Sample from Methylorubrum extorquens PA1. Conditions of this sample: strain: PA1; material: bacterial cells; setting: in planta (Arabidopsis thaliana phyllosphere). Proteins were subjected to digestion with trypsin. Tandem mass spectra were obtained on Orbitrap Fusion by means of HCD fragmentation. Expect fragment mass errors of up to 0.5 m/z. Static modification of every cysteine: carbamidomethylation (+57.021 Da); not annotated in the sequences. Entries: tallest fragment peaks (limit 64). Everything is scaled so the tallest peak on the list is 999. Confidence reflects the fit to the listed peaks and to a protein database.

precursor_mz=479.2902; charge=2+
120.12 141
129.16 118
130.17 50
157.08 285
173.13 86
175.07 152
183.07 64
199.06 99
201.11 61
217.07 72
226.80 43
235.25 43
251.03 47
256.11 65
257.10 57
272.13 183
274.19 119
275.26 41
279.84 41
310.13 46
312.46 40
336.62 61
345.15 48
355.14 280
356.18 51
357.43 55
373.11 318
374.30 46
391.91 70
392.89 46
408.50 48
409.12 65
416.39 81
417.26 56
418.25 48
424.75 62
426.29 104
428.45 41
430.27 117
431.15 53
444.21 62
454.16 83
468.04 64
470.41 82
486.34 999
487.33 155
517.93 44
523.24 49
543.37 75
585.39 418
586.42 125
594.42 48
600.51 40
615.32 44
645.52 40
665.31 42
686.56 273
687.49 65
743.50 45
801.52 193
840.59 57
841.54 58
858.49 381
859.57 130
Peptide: VGDTVIVVR
Confidence: confident, 99%
Alternatives: nothing close
PTMs: none | Mass error: +0.4 ppm | Matched intensity: 64% | Neutral mass: 956.566 Da | Residues the ladder does not order: I6-V7
Peak identities: a2 129.16 | b2 157.08 | y1 175.07 | b3 272.13 | y2 274.19 | a4 345.15 | b4-H2O 355.14 | b4 or y3 373.11 | a5 444.21 | b5-H2O 454.16 | p-H2O 2+ 470.41 | y4 486.34 | y4 M+1 487.33 | y5 585.39 | y5 M+1 586.42 | y6 686.56 | y6 M+1 687.49 | y7 801.52 | y8-NH3 841.54 | y8 858.49 | y8 M+1 859.57